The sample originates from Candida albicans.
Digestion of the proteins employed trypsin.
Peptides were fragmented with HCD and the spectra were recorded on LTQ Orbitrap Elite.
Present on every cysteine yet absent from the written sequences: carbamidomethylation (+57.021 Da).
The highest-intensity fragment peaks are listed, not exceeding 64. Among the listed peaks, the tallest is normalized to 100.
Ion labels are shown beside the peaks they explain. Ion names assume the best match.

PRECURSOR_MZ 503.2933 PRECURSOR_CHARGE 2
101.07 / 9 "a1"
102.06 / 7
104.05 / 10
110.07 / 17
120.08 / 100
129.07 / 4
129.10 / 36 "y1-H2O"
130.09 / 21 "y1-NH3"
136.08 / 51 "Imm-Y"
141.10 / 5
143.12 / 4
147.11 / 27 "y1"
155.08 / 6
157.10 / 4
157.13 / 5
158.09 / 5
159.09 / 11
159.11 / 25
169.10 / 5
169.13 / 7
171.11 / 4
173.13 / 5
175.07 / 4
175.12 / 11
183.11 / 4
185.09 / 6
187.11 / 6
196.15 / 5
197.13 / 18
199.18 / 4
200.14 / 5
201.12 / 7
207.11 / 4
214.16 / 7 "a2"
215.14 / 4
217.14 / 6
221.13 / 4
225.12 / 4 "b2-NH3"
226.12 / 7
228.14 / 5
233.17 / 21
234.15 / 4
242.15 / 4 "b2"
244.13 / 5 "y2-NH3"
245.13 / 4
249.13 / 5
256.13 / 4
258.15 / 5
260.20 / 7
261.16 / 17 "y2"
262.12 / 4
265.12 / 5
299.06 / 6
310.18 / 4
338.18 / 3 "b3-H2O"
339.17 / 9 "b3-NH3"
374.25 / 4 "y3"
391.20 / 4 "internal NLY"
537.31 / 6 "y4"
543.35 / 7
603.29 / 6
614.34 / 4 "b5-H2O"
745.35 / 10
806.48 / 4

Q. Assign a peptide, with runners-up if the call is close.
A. QLNLYLNK, 99%

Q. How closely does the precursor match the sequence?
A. The error is +6.5 ppm, given a calculated m/z of 503.2900.

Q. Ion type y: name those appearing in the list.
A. y1, y2, y3 and y4.

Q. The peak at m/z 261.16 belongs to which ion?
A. The ion y2 gives the peak at m/z 261.16; it corresponds to the last 2 residues (NK), charge 1+.

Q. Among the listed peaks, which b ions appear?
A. b2.